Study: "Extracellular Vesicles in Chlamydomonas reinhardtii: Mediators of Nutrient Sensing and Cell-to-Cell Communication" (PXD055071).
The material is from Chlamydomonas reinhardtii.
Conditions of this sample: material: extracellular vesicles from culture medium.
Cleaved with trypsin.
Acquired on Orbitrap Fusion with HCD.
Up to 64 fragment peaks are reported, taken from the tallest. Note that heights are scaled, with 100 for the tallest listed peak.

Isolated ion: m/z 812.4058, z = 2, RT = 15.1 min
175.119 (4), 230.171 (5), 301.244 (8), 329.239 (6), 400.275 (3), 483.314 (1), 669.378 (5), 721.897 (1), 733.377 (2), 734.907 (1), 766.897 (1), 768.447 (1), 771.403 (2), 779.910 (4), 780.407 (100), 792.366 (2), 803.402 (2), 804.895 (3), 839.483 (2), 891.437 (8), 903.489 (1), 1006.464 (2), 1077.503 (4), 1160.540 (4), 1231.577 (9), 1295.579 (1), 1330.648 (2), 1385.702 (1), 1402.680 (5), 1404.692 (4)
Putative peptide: (+229.16)-VAM(+15.99)ADVAC(+57.02)SGLER
Assignment confidence: firm, 99%
Could also be: none
PTMs: a TMT 6/10/11-plex tag on the N-terminus, oxidation on M3 and carbamidomethylation on C8; Calculated monoisotopic mass: 1622.7959 Da; Precursor mass error: +0.7 ppm; Share of listed intensity explained: 88%; Bond coverage: 8 of 12; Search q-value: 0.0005; From protein: SRCR domain-containing protein (CHLRE_10g423850v5, A0A2K3D9D1); Location: 205-217; Protein's organism: Chlamydomonas reinhardtii; Observed mass: 1622.797 Da
Explained peaks:
| m/z | ion |
|---|---|
| 175.119 | y1 |
| 230.171 | intact tag |
| 301.244 | a1 |
| 329.239 | b1 |
| 400.275 | b2 |
| 483.314 | b3-CH4SO |
| 669.378 | b5-CH4SO |
| 733.377 | b5 |
| 768.447 | b6-CH4SO |
| 780.407 | precursor-CH4SO 2+ |
| 792.366 | y7 |
| 803.402 | precursor-H2O 2+ |
| 839.483 | b7-CH4SO |
| 891.437 | y8 |
| 903.489 | b7 |
| 1006.464 | y9 |
| 1077.503 | y10 |
| 1160.540 | y11-CH4SO |
| 1231.577 | y12-CH4SO |
| 1295.579 | y12 |
| 1385.702 | b12-CH4SO |